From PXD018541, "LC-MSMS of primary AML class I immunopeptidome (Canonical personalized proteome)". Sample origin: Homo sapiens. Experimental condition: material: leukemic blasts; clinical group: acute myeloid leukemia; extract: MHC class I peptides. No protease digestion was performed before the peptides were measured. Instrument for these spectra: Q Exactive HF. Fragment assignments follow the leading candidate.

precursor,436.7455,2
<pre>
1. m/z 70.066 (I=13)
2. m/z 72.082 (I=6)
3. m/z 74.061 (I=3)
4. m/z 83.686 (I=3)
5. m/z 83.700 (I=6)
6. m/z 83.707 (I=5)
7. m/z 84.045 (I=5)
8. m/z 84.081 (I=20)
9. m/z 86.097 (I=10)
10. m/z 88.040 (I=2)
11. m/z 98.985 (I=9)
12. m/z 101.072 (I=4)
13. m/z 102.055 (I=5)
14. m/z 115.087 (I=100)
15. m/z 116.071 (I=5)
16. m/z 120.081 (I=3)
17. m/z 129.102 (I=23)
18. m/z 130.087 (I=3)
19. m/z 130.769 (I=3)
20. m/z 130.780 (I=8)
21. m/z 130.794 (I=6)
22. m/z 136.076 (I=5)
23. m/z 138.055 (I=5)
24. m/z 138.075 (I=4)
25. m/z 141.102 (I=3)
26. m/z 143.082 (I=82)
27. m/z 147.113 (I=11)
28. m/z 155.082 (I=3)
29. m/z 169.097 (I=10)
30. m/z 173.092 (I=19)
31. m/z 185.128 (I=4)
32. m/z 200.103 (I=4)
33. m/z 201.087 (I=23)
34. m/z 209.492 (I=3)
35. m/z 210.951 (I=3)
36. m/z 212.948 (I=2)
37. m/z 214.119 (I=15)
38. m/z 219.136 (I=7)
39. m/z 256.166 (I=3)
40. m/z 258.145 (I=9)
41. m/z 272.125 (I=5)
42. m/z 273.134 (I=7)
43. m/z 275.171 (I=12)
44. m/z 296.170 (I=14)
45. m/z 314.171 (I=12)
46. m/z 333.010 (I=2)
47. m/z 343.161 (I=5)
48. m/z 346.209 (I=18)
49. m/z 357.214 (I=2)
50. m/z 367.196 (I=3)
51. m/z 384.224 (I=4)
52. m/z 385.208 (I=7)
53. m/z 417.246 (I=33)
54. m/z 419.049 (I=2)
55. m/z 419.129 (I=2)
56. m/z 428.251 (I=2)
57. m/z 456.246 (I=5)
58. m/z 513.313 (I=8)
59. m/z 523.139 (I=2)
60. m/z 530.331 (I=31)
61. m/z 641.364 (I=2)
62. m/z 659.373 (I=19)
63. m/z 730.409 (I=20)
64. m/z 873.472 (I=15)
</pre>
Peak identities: {"84.05": "immonium E-H2O", "84.08": "immonium K-NH3", "86.10": "immonium L/I", "101.07": "immonium Q", "102.06": "immonium E", "115.09": "a(2)", "129.10": "y(1)-H2O", "130.09": "y(1)-NH3", "143.08": "b(2)", "147.11": "y(1)", "173.09": "internal AE-CO", "185.13": "internal LA", "200.10": "internal AQ", "201.09": "internal AE", "214.12": "b(3)", "256.17": "internal LAA", "258.15": "y(2)-NH3", "272.13": "internal AAE", "275.17": "y(2)", "314.17": "internal AEL", "343.16": "b(4)", "346.21": "y(3)", "384.22": "internal LAAQ", "385.21": "internal AAEL", "417.25": "y(4)", "428.25": "a(5)", "456.25": "b(5)", "530.33": "y(5)", "641.36": "y(6)-H2O", "659.37": "y(6)", "730.41": "y(7)"}
Matches: {"AAAELAAQK": "99%"}
Molecular formula: C37H65N11O13
Monoisotopic mass: 871.4763 Da
Error: +0.1 ppm
Matched intensity: 74%
Backbone bonds with an ion: 7 of 8
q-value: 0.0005
From protein: Pre-mRNA-splicing factor SYF2 (SYF2, O95926)
Position in protein: 21-29
Protein's organism: Homo sapiens
Order not shown by the fragments: none